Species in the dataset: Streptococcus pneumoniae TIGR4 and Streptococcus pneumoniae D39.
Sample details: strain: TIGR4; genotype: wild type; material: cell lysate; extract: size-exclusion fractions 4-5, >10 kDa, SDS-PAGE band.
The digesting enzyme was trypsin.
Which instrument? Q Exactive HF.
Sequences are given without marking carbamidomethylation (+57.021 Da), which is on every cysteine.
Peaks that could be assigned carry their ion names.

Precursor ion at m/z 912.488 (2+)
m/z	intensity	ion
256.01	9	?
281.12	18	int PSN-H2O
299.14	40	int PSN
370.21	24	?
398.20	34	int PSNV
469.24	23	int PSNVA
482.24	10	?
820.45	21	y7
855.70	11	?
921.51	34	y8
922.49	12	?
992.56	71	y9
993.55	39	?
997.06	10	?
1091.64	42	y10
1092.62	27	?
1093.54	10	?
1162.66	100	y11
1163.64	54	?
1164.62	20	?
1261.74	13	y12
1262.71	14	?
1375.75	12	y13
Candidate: YTPSNVAVATFTLAVNR (confidence 0.90)
Modified residues: none
Monoisotopic mass: 1822.9577 Da
Intensity explained: 63%
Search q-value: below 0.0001
Precursor neutral mass: 1822.961 Da